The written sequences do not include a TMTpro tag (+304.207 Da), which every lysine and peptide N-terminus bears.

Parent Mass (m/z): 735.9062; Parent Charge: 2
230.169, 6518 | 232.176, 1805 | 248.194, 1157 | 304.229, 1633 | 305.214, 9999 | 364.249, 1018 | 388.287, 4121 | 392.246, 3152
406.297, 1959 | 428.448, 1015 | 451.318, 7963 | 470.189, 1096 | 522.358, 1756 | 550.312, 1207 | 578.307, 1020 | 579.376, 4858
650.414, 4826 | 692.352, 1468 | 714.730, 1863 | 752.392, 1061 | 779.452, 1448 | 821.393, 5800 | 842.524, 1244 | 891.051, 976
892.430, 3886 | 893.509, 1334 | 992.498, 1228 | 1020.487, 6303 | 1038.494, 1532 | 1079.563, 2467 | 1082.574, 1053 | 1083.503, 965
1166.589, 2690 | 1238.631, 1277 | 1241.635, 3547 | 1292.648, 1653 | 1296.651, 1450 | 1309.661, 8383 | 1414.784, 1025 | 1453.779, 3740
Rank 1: SGENEAQK
Confidence: very strong
Mods: only the fixed ones | Calculated mass: 1469.7971 Da | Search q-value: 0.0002 | Protein: SH3 domain-binding glutamic acid-rich protein (Sh3bgr, Q9WUZ7) | Location: 136-143 | Species: Mus musculus | Order taken from the database: G2-E3
Peaks accounted for:
y(1): 451.32
y(2): 579.38
y(3): 650.41
y(4): 779.45
y(7): 1079.56
b(1): 392.25
b(3): 578.31
b(4): 692.35
b(5): 821.39
b(6): 892.43
b(7): 1020.49
a(1): 364.25
a(3): 550.31
a(7): 992.50
whole tag: 305.21

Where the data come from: Organism: Mus musculus. Sample details: strain: C57BL/6J; genotype: wild type; mixed in run: ages 6, 15, 24 and 30 months. Proteolytic enzyme: trypsin. Data acquired on Orbitrap Fusion Lumos.